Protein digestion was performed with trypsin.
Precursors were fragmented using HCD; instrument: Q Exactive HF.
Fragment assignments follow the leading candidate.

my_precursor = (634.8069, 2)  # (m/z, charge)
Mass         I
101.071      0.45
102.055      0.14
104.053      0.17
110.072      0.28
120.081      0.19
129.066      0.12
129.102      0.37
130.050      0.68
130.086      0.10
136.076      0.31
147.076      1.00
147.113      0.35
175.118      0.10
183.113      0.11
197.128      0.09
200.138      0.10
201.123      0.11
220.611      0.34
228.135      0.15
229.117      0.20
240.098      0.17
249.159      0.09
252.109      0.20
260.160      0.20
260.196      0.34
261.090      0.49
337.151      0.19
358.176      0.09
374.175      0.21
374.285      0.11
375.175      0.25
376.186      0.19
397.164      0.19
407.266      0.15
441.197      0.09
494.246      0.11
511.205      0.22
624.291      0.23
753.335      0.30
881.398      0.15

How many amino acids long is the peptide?
Peptide length = 10 residues.

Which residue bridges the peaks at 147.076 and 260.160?
Difference 113.084, in line with leucine or isoleucine (L/I) (residue mass 113.084).

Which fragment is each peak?
147.076 -> y1 +Q | 260.160 -> y2 +I | 397.164 -> b3 +MQH | 511.205 -> b4 +N | 624.291 -> b5 +L | 753.335 -> b6 +E | 881.398 -> b7 +Q | 441.197 -> b7++ | 129.066 -> y1-H2O | 130.050 -> y1-NH3 | 101.071 -> immonium Q | 102.055 -> immonium E | 104.053 -> immonium M | 110.072 -> immonium H

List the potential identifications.
MQHNLEQQIQ
Confidence: 0.99

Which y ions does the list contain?
y1 and y2.

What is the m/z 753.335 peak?
m/z 753.335: b6, the first 6 residues (MQHNLE), charge 1+.